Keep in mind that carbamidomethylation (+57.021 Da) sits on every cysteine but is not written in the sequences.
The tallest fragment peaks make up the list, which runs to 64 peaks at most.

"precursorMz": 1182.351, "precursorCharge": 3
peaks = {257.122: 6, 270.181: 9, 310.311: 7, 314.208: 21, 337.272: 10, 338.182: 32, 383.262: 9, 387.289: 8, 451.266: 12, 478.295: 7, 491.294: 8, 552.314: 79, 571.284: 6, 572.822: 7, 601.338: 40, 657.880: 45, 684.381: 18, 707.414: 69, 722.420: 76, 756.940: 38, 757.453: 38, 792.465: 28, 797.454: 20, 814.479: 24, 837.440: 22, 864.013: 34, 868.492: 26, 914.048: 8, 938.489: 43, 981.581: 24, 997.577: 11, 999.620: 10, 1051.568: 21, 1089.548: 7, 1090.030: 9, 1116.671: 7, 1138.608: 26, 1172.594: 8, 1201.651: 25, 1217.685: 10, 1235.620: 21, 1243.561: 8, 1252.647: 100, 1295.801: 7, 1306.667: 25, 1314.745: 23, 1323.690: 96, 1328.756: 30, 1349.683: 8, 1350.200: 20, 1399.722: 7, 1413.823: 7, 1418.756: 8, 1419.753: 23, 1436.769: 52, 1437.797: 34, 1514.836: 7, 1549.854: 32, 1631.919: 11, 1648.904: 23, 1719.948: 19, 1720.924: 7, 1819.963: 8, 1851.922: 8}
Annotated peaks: 338.182 (y2) | 451.266 (y3) | 552.314 (y4) | 722.420 (y6) | 837.440 (y7) | 938.489 (y8) | 1051.568 (y9) | 1138.608 (y10) | 1252.647 (y11) | 1323.690 (y12) | 1436.769 (y13) | 1549.854 (y14) | 1648.904 (y15) | 1719.948 (y16) | 314.208 (b3) | 997.577 (b10) | 1514.836 (b15) | 1235.620 (y11-NH3) | 1306.667 (y12-NH3) | 1418.756 (y13-H2O) | 1419.753 (y13-NH3) | 1631.919 (y15-NH3) | 270.181 (internal-GLV) | 383.262 (internal-LVVA)
Peptide matches:
#1 SIIPVVM[Oxidation]AGIIAIYGLVVAVLIANSLTDGITLYR (0.99)
Modified residues: oxidation on M7 | Chemical formula: C165H278N38O45S | Calculated monoisotopic mass: 3544.0354 Da | Share of listed intensity explained: 52% | Organism: Mus musculus

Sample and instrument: The sample derives from Mus musculus. The sample: genotype: wild type. The protease used was trypsin. MS instrument: Q Exactive Plus | fragmentation: HCD.